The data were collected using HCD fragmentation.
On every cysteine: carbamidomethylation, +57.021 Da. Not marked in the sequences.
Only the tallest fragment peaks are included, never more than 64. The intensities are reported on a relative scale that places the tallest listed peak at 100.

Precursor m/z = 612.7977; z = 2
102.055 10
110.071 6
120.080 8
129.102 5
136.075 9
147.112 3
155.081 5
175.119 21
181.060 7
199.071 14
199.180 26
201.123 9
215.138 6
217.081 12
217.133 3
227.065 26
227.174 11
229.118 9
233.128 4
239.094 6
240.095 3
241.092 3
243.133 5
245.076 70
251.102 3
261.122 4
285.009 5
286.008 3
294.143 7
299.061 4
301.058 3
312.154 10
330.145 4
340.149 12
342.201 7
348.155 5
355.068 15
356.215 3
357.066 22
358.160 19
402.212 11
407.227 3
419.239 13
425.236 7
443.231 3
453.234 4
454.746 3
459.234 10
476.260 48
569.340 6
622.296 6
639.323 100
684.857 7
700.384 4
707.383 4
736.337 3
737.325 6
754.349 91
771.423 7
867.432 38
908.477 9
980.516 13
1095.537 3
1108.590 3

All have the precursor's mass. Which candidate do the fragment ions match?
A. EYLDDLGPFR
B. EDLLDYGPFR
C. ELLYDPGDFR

EDLLDYGPFR, candidate B. Matched b and y ions: 4 for A, 10 for B and 4 for C.

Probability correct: 0.99
Fragment matches:
175.119  y1
419.239  y3
476.260  y4
639.323  y5
754.349  y6
867.432  y7
980.516  y8
1095.537  y9
245.076  b2
358.160  b3
402.212  y3-NH3
459.234  y4-NH3
622.296  y5-NH3
736.337  y6-H2O
737.325  y6-NH3
227.065  b2-H2O
340.149  b3-H2O
453.234  b4-H2O
102.055  a1
217.081  a2
155.081  int GP
199.180  int LL-CO
201.123  int DL-CO
227.174  int LL
229.118  int DL
342.201  int DLL
120.080  Imm-F
136.075  Imm-Y